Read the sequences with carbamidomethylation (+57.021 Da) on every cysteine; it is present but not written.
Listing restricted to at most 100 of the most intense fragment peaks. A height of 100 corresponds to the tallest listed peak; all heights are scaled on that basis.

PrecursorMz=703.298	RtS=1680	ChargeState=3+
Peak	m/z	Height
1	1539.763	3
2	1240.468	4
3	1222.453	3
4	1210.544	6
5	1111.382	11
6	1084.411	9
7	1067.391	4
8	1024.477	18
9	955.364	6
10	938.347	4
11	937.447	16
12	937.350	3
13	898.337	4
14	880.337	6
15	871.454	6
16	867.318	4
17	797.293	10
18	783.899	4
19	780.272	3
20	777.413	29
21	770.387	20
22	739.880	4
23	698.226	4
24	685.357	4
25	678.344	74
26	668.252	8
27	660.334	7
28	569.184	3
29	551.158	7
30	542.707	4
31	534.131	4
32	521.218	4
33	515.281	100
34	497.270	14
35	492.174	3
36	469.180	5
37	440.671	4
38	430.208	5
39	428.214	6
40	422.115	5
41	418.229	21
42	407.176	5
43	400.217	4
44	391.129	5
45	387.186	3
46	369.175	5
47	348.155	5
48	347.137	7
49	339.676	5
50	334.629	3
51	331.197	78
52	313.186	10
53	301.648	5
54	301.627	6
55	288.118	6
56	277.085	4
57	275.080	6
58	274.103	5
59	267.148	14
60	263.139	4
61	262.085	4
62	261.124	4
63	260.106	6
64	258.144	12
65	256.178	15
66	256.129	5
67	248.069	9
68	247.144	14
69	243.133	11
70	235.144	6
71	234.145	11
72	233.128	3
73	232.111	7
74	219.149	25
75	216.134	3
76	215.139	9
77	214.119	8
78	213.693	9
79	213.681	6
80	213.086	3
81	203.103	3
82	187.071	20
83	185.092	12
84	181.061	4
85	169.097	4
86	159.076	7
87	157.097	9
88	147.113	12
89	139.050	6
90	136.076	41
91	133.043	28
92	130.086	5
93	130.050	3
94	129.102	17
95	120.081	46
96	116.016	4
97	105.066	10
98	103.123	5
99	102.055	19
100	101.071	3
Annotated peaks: 147.113 = y1, 234.145 = y2, 331.197 = y3, 418.229 = y4, 515.281 = y5, 258.144 = y5++, 678.344 = y6, 339.676 = y6++, 777.413 = y7, 937.447 = y8, 1024.477 = y9, 1210.544 = y11, 247.144 = b2, 407.176 = b3, 521.218 = b4, 668.252 = b5, 797.293 = b6, 898.337 = b7, 955.364 = b8, 1084.411 = b9, 129.102 = y1-H2O, 130.086 = y1-NH3, 216.134 = y2-H2O, 313.186 = y3-H2O, 157.097 = y3-H2O++, 400.217 = y4-H2O, 497.270 = y5-H2O, 660.334 = y6-H2O, 780.272 = b6-NH3, 880.337 = b7-H2O, 937.350 = b8-H2O, 219.149 = a2, 159.076 = internal-TG, 185.092 = internal-PS, 187.071 = internal-GE, 232.111 = internal-CV-CO, 233.128 = internal-YP-CO, 235.144 = internal-VY-CO, 248.069 = internal-SC, 260.106 = internal-CV, 261.124 = internal-YP, 262.085 = internal-NM(+15.99), 263.139 = internal-VY, 274.103 = internal-GES, 275.080 = internal-CN, 277.085 = internal-M(+15.99)E, 288.118 = internal-ETG, 347.137 = internal-SCV, 348.155 = internal-YPS, 369.175 = internal-PSPS, 391.129 = internal-NM(+15.99)E, 422.115 = internal-CNM(+15.99), 492.174 = internal-NM(+15.99)ET, 551.158 = internal-CNM(+15.99)E, 569.184 = internal-FCNM(+15.99), 102.055 = imm(E), 120.081 = imm(F), 133.043 = imm(C(cam)), 136.076 = imm(Y), 938.347 = b8-H2O iso1
Potential peptides: {"VFCNM(+15.99)ETGESCVYPSPSK": "99%"}
PTMs: oxidation on M5 | Calculated monoisotopic mass: 2106.8697 Da | Cleavages seen: 16 of 17 | Observed mass: 2106.872 Da | Residues whose order the peaks leave open: V1-F2

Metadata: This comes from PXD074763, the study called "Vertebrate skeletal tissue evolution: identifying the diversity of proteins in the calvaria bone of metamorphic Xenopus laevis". Taxonomy: Xenopus laevis. The study characterises the protein composition of calvaria (frontoparietal) bone from metamorphic Xenopus laevis tadpoles, to compare variation between sister proteins produced by gene duplication. Bone matrix proteins were extracted sequentially with guanidine (E1) and then EDTA (E2) and analysed by shotgun proteomics. Conditions of this sample: material: calvaria bone (frontoparietal); time: stage NF60 (metamorphic tadpole). The peptides result from digestion with trypsin. Instrument: Q Exactive HF-X (fragmentation by HCD).